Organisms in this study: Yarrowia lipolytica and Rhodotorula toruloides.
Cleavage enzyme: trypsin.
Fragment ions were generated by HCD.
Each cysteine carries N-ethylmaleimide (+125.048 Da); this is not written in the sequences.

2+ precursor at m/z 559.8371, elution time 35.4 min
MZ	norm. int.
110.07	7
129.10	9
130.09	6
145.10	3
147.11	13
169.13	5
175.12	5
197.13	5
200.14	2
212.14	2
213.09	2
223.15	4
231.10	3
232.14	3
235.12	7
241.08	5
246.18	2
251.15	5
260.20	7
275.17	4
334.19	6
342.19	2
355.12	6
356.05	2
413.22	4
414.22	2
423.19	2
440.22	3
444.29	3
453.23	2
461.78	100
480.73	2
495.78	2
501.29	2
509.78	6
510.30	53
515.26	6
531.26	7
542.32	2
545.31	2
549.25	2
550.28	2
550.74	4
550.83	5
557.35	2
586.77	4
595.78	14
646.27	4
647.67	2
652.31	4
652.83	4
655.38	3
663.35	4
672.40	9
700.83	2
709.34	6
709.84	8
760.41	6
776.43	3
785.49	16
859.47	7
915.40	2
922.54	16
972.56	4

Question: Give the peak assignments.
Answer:
461.78  y8^2+
510.30  y9^2+
922.54  y8
785.49  y7
147.11  y1
672.40  y6
129.10  y1-18
260.20  y2
859.47  b8
110.07  immonium H
235.12  internal-PH
130.09  y1-17
760.41  b7
334.19  b3
197.13  b2
169.13  a2
251.15  internal-HI
550.83  p-18^2+
223.15  internal-HI-28
972.56  b9

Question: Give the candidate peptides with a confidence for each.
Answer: VPHIQQGVLK (almost certain, 99%)

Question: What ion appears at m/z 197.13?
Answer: Ion b2 is the peak at m/z 197.13: the first 2 residues (VP), charge 1+.

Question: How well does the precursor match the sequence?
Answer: Calculated m/z: 559.8377; error: -1.0 ppm.